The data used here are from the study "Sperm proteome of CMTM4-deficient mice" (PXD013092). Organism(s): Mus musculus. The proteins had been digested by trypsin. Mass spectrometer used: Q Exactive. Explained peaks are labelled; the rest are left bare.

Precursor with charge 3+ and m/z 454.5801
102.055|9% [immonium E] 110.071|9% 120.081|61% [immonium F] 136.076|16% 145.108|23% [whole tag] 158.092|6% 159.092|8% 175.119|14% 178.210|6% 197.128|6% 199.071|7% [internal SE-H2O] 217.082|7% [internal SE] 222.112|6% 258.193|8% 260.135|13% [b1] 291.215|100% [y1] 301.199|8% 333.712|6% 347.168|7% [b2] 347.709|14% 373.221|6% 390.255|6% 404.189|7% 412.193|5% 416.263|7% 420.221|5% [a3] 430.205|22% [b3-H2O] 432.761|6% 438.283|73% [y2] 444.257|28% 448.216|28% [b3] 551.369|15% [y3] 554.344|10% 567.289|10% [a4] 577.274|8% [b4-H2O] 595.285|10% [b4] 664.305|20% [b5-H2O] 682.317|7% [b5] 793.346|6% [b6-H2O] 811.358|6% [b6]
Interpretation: [+144.1021]-N[+0.9840]STFSELFK[+144.1021]
Confidence: firm
Modified residues: an iTRAQ 4-plex tag on the N-terminus, deamidation on N1 and an iTRAQ 4-plex tag on K9
Molecular formula: C57[13C]6H96N12[15N]2O19
Theoretical neutral mass: 1360.7118 Da
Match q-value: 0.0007
Neutral mass: 1360.718 Da
Order not fixed by the main ion series: none